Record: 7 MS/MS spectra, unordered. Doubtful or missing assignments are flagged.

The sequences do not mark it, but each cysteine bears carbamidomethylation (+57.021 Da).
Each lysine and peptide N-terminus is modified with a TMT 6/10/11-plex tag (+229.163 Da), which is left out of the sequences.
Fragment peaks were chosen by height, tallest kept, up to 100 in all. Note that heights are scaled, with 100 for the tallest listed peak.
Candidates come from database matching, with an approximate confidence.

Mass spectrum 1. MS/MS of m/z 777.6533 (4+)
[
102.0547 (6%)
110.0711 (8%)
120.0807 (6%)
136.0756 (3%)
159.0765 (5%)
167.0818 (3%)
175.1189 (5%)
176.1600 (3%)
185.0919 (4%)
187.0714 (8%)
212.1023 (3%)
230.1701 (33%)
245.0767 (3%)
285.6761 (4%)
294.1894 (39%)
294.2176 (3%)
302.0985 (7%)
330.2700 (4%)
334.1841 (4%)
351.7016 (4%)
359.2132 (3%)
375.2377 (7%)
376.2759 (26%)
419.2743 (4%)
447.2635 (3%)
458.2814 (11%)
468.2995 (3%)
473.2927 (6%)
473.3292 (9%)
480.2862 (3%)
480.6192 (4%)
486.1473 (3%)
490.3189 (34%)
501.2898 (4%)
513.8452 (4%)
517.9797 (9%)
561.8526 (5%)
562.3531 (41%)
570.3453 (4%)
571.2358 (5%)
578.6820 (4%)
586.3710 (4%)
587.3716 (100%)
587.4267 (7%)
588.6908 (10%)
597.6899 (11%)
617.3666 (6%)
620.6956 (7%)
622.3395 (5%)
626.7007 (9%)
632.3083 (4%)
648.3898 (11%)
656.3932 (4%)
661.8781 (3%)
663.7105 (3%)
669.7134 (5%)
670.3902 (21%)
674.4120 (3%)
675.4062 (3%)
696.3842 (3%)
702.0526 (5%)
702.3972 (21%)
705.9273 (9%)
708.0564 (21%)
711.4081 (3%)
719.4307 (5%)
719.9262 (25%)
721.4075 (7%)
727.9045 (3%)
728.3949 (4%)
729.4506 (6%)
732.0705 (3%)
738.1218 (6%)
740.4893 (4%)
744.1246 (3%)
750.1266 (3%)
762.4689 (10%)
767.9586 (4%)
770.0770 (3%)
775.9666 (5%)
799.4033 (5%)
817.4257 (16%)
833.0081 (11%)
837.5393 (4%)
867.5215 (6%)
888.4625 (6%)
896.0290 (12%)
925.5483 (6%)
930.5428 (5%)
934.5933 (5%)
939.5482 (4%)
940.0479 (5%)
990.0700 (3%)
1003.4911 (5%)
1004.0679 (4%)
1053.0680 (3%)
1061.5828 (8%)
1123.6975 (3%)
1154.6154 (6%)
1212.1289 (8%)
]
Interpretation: KPARPN[Deamidated]SEVLLS[Phospho]GSEDADDPNK
How sure: probable
Monoisotopic mass: 3106.5792 Da
Peak identities:
  102.0547 imm(E)
  159.0765 internal DA-CO
  187.0714 internal DA
  212.1023 internal PN
  230.1701 whole tag
  245.0767 internal ED
  285.6761 y3-NH3^2+
  294.1894 y3^2+
  294.2176 b1^2+
  302.0985 internal DAD
  351.7016 y4^2+
  375.2377 b6^3+
  376.2759 y1
  447.2635 b8^3+
  473.2927 y2-NH3
  480.2862 b9^3+
  480.6192 b9^3+ M+1
  490.3189 y2
  517.9797 b10^3+
  562.3531 b6^2+
  570.3453 y3-NH3
  587.3716 y3
  587.4267 b1
  661.8781 b8-NH3^2+
  670.3902 b8^2+
  702.3972 y4
  711.4081 b9-NH3^2+
  719.9262 b9^2+
  767.9586 b10-NH3^2+
  817.4257 y5
  833.0081 b11^2+
  867.5215 b12-H3PO4^2+
  888.4625 y6
  896.0290 b13-H3PO4^2+
  939.5482 b14-H3PO4^2+
  940.0479 b14-H3PO4^2+ M+1
  1003.4911 y7
  1004.0679 b15-H3PO4^2+
  1061.5828 b16-H3PO4^2+
  1123.6975 b6
  1154.6154 b18-H3PO4^2+
  1212.1289 b19-H3PO4^2+

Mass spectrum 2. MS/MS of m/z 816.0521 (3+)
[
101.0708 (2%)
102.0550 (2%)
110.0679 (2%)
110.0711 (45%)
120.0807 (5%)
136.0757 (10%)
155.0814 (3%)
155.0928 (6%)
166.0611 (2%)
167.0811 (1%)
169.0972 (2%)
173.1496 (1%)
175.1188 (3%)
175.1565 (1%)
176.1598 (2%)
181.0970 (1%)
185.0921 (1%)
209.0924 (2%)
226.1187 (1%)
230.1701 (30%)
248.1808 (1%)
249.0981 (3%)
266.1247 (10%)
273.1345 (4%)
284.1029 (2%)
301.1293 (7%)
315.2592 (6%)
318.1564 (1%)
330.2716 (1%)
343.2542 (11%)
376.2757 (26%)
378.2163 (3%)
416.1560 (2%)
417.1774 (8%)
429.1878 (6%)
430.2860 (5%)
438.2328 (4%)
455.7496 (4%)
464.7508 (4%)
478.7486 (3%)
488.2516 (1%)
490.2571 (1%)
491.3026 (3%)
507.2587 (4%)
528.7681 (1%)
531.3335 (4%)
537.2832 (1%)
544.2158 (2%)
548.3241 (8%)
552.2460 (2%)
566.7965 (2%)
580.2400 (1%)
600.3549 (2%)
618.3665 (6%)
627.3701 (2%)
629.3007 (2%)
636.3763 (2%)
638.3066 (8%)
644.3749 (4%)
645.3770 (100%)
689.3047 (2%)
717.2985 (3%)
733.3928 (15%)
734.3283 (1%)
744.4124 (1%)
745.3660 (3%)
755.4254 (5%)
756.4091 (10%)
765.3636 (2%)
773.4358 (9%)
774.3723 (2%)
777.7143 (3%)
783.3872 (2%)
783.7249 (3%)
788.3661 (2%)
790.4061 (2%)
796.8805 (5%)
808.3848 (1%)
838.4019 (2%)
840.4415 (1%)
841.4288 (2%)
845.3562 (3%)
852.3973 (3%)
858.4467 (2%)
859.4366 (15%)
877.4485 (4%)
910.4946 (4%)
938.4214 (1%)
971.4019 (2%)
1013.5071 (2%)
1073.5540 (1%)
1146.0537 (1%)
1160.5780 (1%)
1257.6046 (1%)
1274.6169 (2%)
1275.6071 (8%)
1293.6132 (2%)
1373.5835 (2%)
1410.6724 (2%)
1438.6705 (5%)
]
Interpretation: ISTSN[Deamidated]GS[Phospho]PGFDYHQPGDK
How sure: probable
Monoisotopic mass: 2445.1255 Da | From protein: Kalirin (Kalrn, P97924) | Protein positions: 2263-2280
Peak identities:
  101.0708 imm(Q)
  110.0711 imm(H)
  120.0807 imm(F)
  136.0757 imm(Y)
  155.0814 internal PG
  226.1187 internal QP
  230.1701 whole tag
  266.1247 internal HQ
  273.1345 internal YH-CO
  301.1293 internal YH
  315.2592 a1
  343.2542 b1
  376.2757 y1
  378.2163 y5-H2O^2+
  416.1560 internal DYH
  417.1774 internal PGFD
  429.1878 internal YHQ
  430.2860 b2
  455.7496 y6^2+
  491.3026 y2
  528.7681 y7-NH3^2+
  531.3335 b3
  537.2832 y7^2+
  544.2158 internal DYHQ
  548.3241 y3
  580.2400 internal PGFDY
  600.3549 b4-H2O
  618.3665 b4
  627.3701 y4-H2O
  645.3770 y4
  717.2985 internal PGFDYH
  733.3928 b5
  745.3660 y11^2+
  755.4254 y5-H2O
  756.4091 y5-NH3
  773.4358 y5
  783.3872 precursor-H3PO4^3+
  783.7249 precursor-H3PO4^3+ M+1
  788.3661 b13-H3PO4^2+
  808.3848 y13-H3PO4^2+
  852.3973 b14-H3PO4^2+
  859.4366 b7-H3PO4
  910.4946 y6
  1013.5071 b9-H3PO4
  1073.5540 y7
  1160.5780 b10-H3PO4
  1275.6071 b11-H3PO4
  1373.5835 b11
  1438.6705 b12-H3PO4

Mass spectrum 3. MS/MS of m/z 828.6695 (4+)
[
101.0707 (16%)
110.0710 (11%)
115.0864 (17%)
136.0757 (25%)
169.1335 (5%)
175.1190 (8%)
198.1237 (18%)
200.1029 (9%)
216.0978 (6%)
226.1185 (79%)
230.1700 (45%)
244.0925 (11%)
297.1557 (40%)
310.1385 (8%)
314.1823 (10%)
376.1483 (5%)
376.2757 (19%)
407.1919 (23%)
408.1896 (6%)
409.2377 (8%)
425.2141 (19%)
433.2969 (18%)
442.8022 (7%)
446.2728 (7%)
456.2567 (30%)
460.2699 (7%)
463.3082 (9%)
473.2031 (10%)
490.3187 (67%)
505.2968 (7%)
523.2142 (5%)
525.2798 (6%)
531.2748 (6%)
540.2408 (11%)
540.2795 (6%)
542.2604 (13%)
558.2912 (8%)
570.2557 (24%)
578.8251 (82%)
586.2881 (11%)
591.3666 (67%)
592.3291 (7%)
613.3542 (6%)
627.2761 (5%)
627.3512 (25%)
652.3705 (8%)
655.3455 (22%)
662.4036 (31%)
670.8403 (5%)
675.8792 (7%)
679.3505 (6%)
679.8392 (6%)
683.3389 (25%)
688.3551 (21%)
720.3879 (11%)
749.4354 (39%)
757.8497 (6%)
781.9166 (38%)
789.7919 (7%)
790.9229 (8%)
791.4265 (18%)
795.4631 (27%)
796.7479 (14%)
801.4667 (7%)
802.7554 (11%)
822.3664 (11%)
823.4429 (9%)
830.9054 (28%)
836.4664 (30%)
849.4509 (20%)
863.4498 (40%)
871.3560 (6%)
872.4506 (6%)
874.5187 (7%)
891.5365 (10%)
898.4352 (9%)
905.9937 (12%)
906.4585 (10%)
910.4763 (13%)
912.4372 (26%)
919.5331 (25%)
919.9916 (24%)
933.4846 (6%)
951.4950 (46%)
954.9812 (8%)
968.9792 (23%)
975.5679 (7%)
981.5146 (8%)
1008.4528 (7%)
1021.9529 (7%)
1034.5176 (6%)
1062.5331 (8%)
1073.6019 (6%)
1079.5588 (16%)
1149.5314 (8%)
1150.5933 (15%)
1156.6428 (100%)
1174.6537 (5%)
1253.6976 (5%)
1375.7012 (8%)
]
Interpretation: HERPAVPGT[Phospho]PPPDYIPQAQNSSATGGK selected as M+1
How sure: secure
Monoisotopic mass: 3309.6549 Da | From protein: eIF-2-alpha kinase GCN2 (Eif2ak4, D4A7V9) | Protein positions: 659-685
Peak identities:
  101.0707 imm(Q)
  110.0710 imm(H)
  136.0757 imm(Y)
  198.1237 internal PQ-CO
  200.1029 internal QA
  216.0978 internal TGG
  226.1185 internal PQ
  230.1700 whole tag
  297.1557 internal PQA
  310.1385 internal PPD
  376.1483 internal PDY
  376.2757 y1
  407.1919 internal PPPD
  425.2141 internal PQAQ
  433.2969 y2
  460.2699 b6^2+
  473.2031 internal PPDY
  490.3187 y3
  531.2748 y9-NH3^2+
  570.2557 internal PPPDY
  578.8251 b9-H3PO4^2+
  586.2881 internal PPDYI
  591.3666 y4
  627.3512 b10-H3PO4^2+
  652.3705 b3
  662.4036 y5
  675.8792 b11-H3PO4^2+
  679.3505 y12-NH3^2+
  683.3389 internal PPPDYI
  781.9166 b13-H3PO4^2+
  830.9054 b13^2+
  836.4664 y7
  863.4498 b14-H3PO4^2+
  891.5365 a6
  912.4372 b14^2+
  919.5331 b6
  919.9916 b15-H3PO4^2+
  933.4846 y8-NH3
  968.9792 b15^2+
  1073.6019 b8
  1156.6428 b9-H3PO4
  1253.6976 b10-H3PO4

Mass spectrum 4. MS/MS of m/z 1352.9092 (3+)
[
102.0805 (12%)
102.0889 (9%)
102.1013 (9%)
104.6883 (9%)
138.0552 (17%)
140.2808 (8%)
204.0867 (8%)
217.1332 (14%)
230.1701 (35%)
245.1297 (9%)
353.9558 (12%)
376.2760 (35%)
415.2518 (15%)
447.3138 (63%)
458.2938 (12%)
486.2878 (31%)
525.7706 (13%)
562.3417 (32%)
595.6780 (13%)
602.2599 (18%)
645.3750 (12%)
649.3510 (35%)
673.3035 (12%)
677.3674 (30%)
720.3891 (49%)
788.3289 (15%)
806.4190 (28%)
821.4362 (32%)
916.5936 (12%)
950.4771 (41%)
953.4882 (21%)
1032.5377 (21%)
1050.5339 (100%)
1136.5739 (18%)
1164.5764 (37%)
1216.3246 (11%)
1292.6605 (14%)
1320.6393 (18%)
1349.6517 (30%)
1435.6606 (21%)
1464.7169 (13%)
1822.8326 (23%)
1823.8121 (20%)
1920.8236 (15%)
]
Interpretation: GQAYATEWS[Phospho]DDESGNPFGGNEAN[Deamidated]GGANPFEDDAK
How sure: uncertain
Alternative assignments: GQAYATEWS[Phospho]DDESGNPFGGNEANGGANPFEDDAK selected as M+1 (outside chance); GQAYATEWSDDES[Phospho]GNPFGGNEANGGANPFEDDAK selected as M+1 (outside chance); GQAYATEWS[Phospho]DDESGNPFGGN[Deamidated]EANGGANPFEDDAK (outside chance)
Peak identities under the best match:
  217.1332 internal PF-CO
  230.1701 whole tag
  245.1297 internal PF
  376.2760 y1
  415.2518 b2
  447.3138 y2
  458.2938 a3
  486.2878 b3
  525.7706 y7^2+
  562.3417 y3
  602.2599 internal PFGGNE
  649.3510 b4
  677.3674 y4
  720.3891 b5
  821.4362 b6
  950.4771 b7
  953.4882 y6
  1050.5339 y7
  1164.5764 y8
  1349.6517 y11

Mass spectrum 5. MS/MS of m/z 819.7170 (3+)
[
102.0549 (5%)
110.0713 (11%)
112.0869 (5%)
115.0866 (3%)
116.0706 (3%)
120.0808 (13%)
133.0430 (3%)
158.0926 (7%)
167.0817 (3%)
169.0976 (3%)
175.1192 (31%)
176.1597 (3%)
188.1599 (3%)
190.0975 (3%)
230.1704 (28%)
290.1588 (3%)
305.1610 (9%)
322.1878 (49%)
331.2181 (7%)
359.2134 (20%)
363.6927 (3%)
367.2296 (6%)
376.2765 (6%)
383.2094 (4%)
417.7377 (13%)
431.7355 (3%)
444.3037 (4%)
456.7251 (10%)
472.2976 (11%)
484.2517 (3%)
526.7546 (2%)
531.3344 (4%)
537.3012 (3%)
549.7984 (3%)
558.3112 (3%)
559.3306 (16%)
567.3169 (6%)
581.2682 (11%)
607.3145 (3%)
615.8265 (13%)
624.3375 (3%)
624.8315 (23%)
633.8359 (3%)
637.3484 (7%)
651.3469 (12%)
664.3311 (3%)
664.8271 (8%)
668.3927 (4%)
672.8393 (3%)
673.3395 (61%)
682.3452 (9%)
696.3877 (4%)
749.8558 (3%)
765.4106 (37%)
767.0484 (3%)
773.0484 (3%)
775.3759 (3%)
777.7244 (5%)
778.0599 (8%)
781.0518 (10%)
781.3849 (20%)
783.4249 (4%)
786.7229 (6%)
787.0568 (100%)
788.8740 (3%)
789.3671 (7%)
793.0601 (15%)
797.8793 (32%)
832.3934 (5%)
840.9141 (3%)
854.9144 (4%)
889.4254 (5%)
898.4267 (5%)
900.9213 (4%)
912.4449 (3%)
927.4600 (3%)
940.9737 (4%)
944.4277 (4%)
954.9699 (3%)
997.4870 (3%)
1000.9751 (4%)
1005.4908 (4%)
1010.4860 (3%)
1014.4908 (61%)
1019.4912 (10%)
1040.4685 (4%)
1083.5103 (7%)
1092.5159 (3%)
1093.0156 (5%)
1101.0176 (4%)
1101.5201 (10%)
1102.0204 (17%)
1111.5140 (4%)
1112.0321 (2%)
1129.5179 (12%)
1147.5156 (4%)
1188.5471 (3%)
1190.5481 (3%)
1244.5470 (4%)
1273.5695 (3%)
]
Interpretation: ELSHSPPRDN[Deamidated]S[Phospho]FESLEFR
How sure: probable
Monoisotopic mass: 2456.1212 Da | From protein: Serine/arginine repetitive matrix 2 (Srrm2, A0A8I6A2Y2) | Protein positions: 1276-1293
Peak identities:
  102.0549 imm(E)
  110.0713 imm(H)
  112.0869 imm(R-NH3)
  120.0808 imm(F)
  158.0926 y1-NH3
  175.1192 y1
  230.1704 whole tag
  305.1610 y2-NH3
  322.1878 y2
  331.2181 a1
  359.2134 b1
  383.2094 b5-H2O^2+
  431.7355 b6-H2O^2+
  444.3037 a2
  472.2976 b2
  531.3344 a3
  558.3112 b8-H2O^2+
  559.3306 b3
  567.3169 b8^2+
  581.2682 internal PPRDN[Deamidated]
  615.8265 b9-H2O^2+
  624.8315 b9^2+
  651.3469 y5
  668.3927 a4
  673.3395 b10-H2O^2+
  682.3452 b10^2+
  696.3877 b4
  765.4106 b5-H2O
  783.4249 b5
  787.0568 precursor-H3PO4^3+
  788.8740 y13-H3PO4^2+
  832.3934 y14-H3PO4^2+
  854.9144 b13-H3PO4^2+
  898.4267 b14-H3PO4^2+
  900.9213 y15-H3PO4^2+
  927.4600 y7
  944.4277 y16-H3PO4^2+
  954.9699 b15-H3PO4^2+
  1000.9751 y17-H3PO4^2+
  1019.4912 b16-H3PO4^2+
  1093.0156 b17-H3PO4^2+
  1111.5140 y9-H3PO4

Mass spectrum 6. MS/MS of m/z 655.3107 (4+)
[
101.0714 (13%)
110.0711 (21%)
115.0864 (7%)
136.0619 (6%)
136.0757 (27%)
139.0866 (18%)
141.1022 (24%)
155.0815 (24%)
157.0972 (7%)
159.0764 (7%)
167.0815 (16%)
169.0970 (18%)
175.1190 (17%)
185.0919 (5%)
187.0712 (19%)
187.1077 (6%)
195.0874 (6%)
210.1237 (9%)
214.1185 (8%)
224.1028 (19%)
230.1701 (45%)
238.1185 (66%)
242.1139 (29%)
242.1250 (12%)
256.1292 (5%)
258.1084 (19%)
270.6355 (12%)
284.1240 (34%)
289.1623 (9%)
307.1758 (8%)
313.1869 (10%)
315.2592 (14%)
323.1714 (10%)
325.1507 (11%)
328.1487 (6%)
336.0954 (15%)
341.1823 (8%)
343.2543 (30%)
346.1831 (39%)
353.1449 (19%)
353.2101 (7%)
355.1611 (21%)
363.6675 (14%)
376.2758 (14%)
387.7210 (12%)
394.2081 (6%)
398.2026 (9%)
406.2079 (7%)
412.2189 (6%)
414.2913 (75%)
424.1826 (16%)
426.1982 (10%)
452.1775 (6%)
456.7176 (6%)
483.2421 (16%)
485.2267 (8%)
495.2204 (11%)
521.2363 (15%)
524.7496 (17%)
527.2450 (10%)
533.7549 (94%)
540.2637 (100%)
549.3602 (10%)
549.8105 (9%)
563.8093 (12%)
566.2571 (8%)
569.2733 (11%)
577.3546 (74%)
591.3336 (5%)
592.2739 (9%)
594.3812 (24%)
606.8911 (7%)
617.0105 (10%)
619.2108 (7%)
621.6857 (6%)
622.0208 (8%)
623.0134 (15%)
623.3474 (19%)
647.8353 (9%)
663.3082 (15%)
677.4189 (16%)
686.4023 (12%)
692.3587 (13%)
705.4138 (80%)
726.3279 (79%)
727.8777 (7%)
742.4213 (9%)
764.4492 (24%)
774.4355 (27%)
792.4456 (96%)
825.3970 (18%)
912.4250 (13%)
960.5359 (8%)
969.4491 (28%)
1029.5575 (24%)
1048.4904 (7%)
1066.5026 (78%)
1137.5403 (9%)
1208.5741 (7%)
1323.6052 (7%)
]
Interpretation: IAYQSPAS[Phospho]PADAAPGSVAN[Deamidated]GHGGGR
How sure: probable
Monoisotopic mass: 2617.2125 Da | From protein: Ubiquitin-associated protein 2 (Ubap2, A0A0G2JYI7) | Protein positions: 645-669
Peak identities:
  101.0714 imm(Q)
  110.0711 imm(H)
  136.0757 imm(Y)
  141.1022 internal PA-CO
  155.0815 internal PG
  157.0972 internal SP-CO
  159.0764 internal AD-CO
  167.0815 internal SP-H2O
  169.0970 internal PA
  175.1190 y1
  185.0919 internal SP
  187.0712 internal AD
  187.1077 internal SV
  195.0874 internal GH
  224.1028 internal PGS-H2O
  230.1701 whole tag
  238.1185 internal SPA-H2O
  242.1139 internal PGS
  242.1250 y5^2+
  256.1292 internal SPA
  258.1084 internal ADA
  270.6355 y6^2+
  284.1240 internal PAD
  289.1623 y3
  315.2592 a1
  328.1487 y7^2+
  336.0954 internal PAS[Phospho]
  341.1823 internal PGSV
  343.2543 b1
  346.1831 y4
  355.1611 internal PADA
  363.6675 y8^2+
  412.2189 internal PGSVA
  414.2913 b2
  426.1982 internal PADAA
  456.7176 y10^2+
  483.2421 y5
  485.2267 y11^2+
  524.7496 y12-H2O^2+
  527.2450 internal PGSVAN[Deamidated]
  533.7549 y12^2+
  540.2637 y6
  549.3602 a3
  569.2733 y13^2+
  577.3546 b3
  619.2108 internal PAS[Phospho]PAD
  677.4189 a4
  705.4138 b4
  726.3279 y8
  764.4492 a5
  774.4355 b5-H2O
  792.4456 b5
  825.3970 y9
  912.4250 y10
  960.5359 b7
  969.4491 y11
  1029.5575 b8-H3PO4
  1048.4904 y12-H2O
  1066.5026 y12
  1137.5403 y13
  1208.5741 y14
  1323.6052 y15

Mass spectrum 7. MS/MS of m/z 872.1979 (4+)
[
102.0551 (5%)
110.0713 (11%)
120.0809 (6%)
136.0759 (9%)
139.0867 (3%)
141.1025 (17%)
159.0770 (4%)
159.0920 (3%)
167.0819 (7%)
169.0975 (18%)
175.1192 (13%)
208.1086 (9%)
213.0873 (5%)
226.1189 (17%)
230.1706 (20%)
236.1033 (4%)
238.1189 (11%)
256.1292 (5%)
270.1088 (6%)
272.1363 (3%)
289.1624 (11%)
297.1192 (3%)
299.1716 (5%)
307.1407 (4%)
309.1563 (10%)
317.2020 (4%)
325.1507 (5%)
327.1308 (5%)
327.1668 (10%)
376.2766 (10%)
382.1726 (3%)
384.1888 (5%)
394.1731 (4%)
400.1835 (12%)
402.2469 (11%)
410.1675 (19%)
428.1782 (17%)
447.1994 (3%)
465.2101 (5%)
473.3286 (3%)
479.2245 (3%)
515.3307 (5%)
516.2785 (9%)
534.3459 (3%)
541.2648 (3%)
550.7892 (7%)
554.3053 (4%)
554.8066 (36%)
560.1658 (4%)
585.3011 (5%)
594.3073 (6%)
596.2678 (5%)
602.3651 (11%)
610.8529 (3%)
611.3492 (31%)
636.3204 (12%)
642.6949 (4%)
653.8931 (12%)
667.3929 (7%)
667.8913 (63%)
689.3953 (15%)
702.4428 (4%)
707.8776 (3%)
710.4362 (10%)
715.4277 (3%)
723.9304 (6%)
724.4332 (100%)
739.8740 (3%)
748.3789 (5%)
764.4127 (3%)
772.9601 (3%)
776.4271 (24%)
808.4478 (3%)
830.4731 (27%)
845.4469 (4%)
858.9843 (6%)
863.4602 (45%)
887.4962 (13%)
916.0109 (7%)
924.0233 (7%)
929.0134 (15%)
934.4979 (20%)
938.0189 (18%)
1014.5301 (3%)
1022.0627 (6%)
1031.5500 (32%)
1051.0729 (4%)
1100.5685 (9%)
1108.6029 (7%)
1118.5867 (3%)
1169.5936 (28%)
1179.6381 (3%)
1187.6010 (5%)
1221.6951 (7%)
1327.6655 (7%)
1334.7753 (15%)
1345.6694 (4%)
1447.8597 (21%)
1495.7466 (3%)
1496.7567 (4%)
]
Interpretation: SFGDKDLILPN[Deamidated]GGT[Phospho]PAGTSSPASSSSLLNR
How sure: probable
Monoisotopic mass: 3484.7493 Da | From protein: Sorting nexin-30 (Snx30, A0A0G2JUF2) | Protein positions: 48-77
Peak identities:
  120.0809 imm(F)
  141.1025 internal PA-CO
  159.0770 internal GT
  169.0975 internal PA
  175.1192 y1
  213.0873 internal PN[Deamidated]
  226.1189 internal PAG
  230.1706 whole tag
  238.1189 internal SPA-H2O
  256.1292 internal SPA
  270.1088 internal PN[Deamidated]G
  272.1363 y2-NH3
  289.1624 y2
  317.2020 b1
  327.1308 internal PN[Deamidated]GG
  327.1668 internal PAGT
  402.2469 y3
  515.3307 y4
  516.2785 y10^2+
  550.7892 y11-H2O^2+
  554.8066 b6^2+
  594.3073 y12-H2O^2+
  602.3651 y5
  611.3492 b7^2+
  636.3204 b4
  667.8913 b8^2+
  689.3953 y6
  715.4277 b9-H2O^2+
  724.4332 b9^2+
  772.9601 b10^2+
  776.4271 y7
  830.4731 b11^2+
  845.4469 y8-H2O
  858.9843 b12^2+
  863.4602 y8
  887.4962 b13^2+
  929.0134 b14-H3PO4^2+
  934.4979 y9
  1014.5301 y10-NH3
  1031.5500 y10
  1100.5685 y11-H2O
  1108.6029 b6
  1118.5867 y11
  1187.6010 y12-H2O
  1221.6951 b7
  1334.7753 b8
  1345.6694 y14-H2O
  1447.8597 b9

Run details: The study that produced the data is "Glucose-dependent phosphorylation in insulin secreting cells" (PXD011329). The sample analysed here came from Rattus norvegicus. Proteins were cut into peptides with trypsin. These spectra were measured on LTQ Orbitrap Elite.